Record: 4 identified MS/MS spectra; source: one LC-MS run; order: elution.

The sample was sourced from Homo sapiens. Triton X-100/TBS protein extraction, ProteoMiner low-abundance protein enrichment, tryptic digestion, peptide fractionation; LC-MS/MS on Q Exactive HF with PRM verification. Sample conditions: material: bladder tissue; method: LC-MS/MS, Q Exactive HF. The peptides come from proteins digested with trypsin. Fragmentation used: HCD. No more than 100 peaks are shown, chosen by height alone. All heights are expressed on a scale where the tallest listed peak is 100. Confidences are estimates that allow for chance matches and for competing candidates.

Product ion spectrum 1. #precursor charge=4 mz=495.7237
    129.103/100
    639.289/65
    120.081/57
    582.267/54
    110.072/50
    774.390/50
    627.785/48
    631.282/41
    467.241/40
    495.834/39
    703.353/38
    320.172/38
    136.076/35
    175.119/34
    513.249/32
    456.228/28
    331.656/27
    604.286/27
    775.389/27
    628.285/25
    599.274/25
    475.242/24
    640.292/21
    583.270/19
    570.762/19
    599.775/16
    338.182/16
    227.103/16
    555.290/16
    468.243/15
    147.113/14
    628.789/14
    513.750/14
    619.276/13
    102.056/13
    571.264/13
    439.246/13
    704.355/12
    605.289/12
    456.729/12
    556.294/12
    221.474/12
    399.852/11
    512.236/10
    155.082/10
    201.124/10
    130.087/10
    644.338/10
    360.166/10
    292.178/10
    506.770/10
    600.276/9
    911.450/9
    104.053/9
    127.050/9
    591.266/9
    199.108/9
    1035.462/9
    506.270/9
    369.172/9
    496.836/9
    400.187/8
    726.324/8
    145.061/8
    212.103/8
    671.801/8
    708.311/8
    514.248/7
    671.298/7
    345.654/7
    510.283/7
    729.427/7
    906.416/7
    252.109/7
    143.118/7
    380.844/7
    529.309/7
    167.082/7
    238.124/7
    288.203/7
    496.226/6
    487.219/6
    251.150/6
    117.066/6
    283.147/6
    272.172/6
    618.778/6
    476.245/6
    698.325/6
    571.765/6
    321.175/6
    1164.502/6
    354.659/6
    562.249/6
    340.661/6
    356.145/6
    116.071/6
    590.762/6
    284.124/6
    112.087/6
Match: RYFDGSGGN(deam)NHAVEHYR - 95%
Interpreted peaks: imm E at 102.056, imm H at 110.072, imm R-NH3 at 112.087, GS-CO internal at 117.066, imm F at 120.081, GS-H2O internal at 127.050, imm Y at 136.076, GS internal at 145.061, y1 at 175.119, y3(2+) at 238.124, NH internal at 252.109, a2 at 292.178, b2 at 320.172, b2 M+1 at 321.175, y2 at 338.182, b6-H2O(2+) at 354.659, y9(3+) at 380.844, y10(3+) at 399.852, y10(3+) M+1 at 400.187, a3 at 439.246, y7(2+) at 456.228, y7(2+) M+1 at 456.729, b3 at 467.241, b3 M+1 at 468.243, y3 at 475.242, y3 M+1 at 476.245, y8(2+) at 513.249, y8(2+) M+1 at 513.750, y8(2+) M+2 at 514.248, y9-NH3(2+) at 562.249, y9(2+) at 570.762, y9(2+) M+1 at 571.264, y9(2+) M+2 at 571.765, b4 at 582.267, b4 M+1 at 583.270, y10-NH3(2+) at 590.762, y10(2+) at 599.274, y10(2+) M+1 at 599.775, y10(2+) M+2 at 600.276, y4 at 604.286, y4 M+1 at 605.289, y11-H2O(2+) at 618.778, y11-NH3(2+) at 619.276, y11(2+) at 627.785, y11(2+) M+1 at 628.285, y11(2+) M+2 at 628.789, b5 at 639.289, b5 M+1 at 640.292, y12(2+) at 671.298, y12(2+) M+1 at 671.801, a6 at 698.325, y5 at 703.353, y5 M+1 at 704.355, b6-H2O at 708.311, b6 at 726.324, y6 at 774.390, y6 M+1 at 775.389, y7 at 911.450

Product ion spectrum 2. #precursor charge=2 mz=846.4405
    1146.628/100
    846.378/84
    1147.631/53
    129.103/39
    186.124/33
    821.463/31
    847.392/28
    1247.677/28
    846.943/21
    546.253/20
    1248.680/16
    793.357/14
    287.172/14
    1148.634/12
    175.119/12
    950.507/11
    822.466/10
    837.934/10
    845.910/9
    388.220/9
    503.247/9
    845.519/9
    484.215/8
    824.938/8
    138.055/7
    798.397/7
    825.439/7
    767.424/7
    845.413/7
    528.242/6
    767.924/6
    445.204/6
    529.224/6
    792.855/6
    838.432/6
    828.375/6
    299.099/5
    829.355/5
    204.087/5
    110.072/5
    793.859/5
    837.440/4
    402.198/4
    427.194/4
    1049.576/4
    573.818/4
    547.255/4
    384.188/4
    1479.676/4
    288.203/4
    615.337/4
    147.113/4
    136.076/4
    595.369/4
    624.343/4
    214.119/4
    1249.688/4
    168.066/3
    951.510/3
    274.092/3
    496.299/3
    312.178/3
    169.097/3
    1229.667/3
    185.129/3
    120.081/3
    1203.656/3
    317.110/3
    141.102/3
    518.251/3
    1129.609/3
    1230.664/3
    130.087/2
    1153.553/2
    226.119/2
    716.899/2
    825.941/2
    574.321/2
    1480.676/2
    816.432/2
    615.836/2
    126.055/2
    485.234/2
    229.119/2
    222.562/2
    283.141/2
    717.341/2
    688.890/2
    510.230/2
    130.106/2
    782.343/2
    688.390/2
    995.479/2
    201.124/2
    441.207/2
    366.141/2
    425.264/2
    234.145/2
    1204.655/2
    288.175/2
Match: (carb)-DTGKTPVEPEVAIHR - 99%
Interpreted peaks: imm H at 110.072, y1 at 175.119, AI internal at 185.129, GK internal at 186.124, VE-CO internal at 201.124, VE internal at 229.119, TGK internal at 287.172, TGK internal M+1 at 288.175, b3-H2O at 299.099, y2 at 312.178, b3 at 317.110, TGKT internal at 388.220, y3 at 425.264, b4-H2O at 427.194, b4 at 445.204, y4 at 496.299, b5-H2O at 528.242, b5-NH3 at 529.224, b5 at 546.253, b5 M+1 at 547.255, y10(2+) at 573.818, y10(2+) M+1 at 574.321, y5 at 595.369, y11-H2O(2+) at 615.337, y11-H2O(2+) M+1 at 615.836, y11(2+) at 624.343, y12(2+) at 688.390, y12(2+) M+1 at 688.890, y13(2+) at 716.899, y14(2+) at 767.424, y14(2+) M+1 at 767.924, y7 at 821.463, y7 M+1 at 822.466, prec-H2O(2+) at 837.440, prec-NH3(2+) at 837.934, prec-NH3(2+) M+1 at 838.432, y8 at 950.507, y8 M+1 at 951.510, y9 at 1049.576, y10-NH3 at 1129.609, y10 at 1146.628, y10 M+1 at 1147.631, y10 M+2 at 1148.634, y11-H2O at 1229.667, y11-H2O M+1 at 1230.664, y11 at 1247.677, y11 M+1 at 1248.680, y11 M+2 at 1249.688

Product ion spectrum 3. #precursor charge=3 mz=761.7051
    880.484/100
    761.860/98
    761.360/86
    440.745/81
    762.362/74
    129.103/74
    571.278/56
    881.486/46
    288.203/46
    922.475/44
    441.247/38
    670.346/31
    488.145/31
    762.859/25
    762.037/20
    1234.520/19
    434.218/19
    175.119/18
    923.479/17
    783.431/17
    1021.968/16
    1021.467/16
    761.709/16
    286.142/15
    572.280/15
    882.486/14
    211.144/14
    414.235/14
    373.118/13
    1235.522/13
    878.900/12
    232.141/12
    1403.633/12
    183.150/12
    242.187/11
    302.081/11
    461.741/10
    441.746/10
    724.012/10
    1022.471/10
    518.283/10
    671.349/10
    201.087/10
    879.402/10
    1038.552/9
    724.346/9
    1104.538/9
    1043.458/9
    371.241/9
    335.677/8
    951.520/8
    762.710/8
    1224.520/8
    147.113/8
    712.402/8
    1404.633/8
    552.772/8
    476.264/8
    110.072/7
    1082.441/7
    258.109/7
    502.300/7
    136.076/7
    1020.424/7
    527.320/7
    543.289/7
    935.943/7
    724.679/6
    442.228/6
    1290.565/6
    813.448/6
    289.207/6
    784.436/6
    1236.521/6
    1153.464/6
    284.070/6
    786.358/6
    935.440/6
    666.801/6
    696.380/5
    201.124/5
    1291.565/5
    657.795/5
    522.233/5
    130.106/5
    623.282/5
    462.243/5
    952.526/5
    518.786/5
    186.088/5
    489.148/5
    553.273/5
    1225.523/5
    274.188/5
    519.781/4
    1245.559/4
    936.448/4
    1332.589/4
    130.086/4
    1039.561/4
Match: IKGDIGQSTDDDSAPLVHC(cam)VR - 98%
Interpreted peaks: imm H at 110.072, y1 at 175.119, PL-CO internal at 183.150, GQ internal at 186.088, PL internal at 211.144, b2 at 242.187, y2 at 274.188, y4(2+) at 286.142, y5(2+) at 335.677, b4 at 414.235, y3 at 434.218, y7(2+) at 440.745, y7(2+) M+1 at 441.247, y7(2+) M+2 at 441.746, b9-NH3(2+) at 442.228, y8(2+) at 476.264, y9(2+) at 519.781, b5 at 527.320, y4 at 571.278, y4 M+1 at 572.280, b12(2+) at 623.282, b13-H2O(2+) at 657.795, b13(2+) at 666.801, y5 at 670.346, y5 M+1 at 671.349, b7 at 712.402, y20(3+) at 724.012, y20(3+) M+1 at 724.346, y20(3+) M+2 at 724.679, prec(3+) at 761.709, prec(3+) M+1 at 762.037, y6 at 783.431, y6 M+1 at 784.436, y14(2+) at 786.358, y16(2+) at 878.900, y16(2+) M+1 at 879.402, y7 at 880.484, y7 M+1 at 881.486, y7 M+2 at 882.486, y17(2+) at 935.440, y17(2+) M+1 at 935.943, y17(2+) M+2 at 936.448, y8 at 951.520, y8 M+1 at 952.526, y19(2+) at 1021.467, y19(2+) M+1 at 1021.968, y19(2+) M+2 at 1022.471, y9 at 1038.552, y9 M+1 at 1039.561, b12 at 1245.559, b13 at 1332.589, b14 at 1403.633, b14 M+1 at 1404.633

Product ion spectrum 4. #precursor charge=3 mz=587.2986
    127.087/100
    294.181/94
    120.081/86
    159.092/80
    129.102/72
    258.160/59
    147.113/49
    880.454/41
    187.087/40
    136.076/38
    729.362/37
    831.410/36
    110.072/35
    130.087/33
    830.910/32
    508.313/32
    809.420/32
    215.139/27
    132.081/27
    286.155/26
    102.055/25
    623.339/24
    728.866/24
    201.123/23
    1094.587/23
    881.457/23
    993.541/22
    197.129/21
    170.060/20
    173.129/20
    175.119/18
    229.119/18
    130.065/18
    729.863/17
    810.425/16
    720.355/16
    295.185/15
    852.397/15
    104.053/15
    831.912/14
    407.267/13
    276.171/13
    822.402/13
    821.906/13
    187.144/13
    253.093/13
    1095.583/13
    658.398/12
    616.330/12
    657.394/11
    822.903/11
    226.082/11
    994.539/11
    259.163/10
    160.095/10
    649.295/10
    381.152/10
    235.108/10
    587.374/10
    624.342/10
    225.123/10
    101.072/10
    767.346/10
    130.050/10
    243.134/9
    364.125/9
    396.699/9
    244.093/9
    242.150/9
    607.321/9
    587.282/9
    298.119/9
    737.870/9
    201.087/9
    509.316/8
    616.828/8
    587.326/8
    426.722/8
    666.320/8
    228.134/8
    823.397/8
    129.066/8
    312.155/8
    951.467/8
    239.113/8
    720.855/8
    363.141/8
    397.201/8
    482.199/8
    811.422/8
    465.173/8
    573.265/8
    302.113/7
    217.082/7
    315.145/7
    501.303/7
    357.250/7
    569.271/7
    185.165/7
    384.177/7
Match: VWQDHTLAWDTIFK - 99%
Interpreted peaks: imm Q at 101.072, imm H at 110.072, imm F at 120.081, y1-H2O at 129.102, y1-NH3 at 130.087, y1 at 147.113, imm W at 159.092, imm W M+1 at 160.095, TL-CO internal at 187.144, TL-H2O internal at 197.129, TL internal at 215.139, DT internal at 217.082, HT internal at 239.113, QD internal at 244.093, DH internal at 253.093, a2 at 258.160, a2 M+1 at 259.163, y2-H2O at 276.171, b2 at 286.155, y2 at 294.181, y2 M+1 at 295.185, WD internal at 302.113, WQ internal at 315.145, QDH internal at 381.152, b6(2+) at 384.177, y6-NH3(2+) at 396.699, y6-NH3(2+) M+1 at 397.201, y3 at 407.267, QDHT internal at 482.199, y4 at 508.313, y4 M+1 at 509.316, y10-H2O(2+) at 607.321, y10(2+) at 616.330, y10(2+) M+1 at 616.828, y5 at 623.339, y5 M+1 at 624.342, y12-H2O(2+) at 728.866, y12-NH3(2+) at 729.362, y12-NH3(2+) M+1 at 729.863, y12(2+) at 737.870, b6 at 767.346, y6 at 809.420, y6 M+1 at 810.425, y6 M+2 at 811.422, y13-H2O(2+) at 821.906, y13-H2O(2+) M+1 at 822.402, y13-H2O(2+) M+2 at 822.903, y13(2+) at 830.910, y13(2+) M+1 at 831.410, y13(2+) M+2 at 831.912, y7 at 880.454, y7 M+1 at 881.457, b8 at 951.467, y8 at 993.541, y8 M+1 at 994.539, y9 at 1094.587, y9 M+1 at 1095.583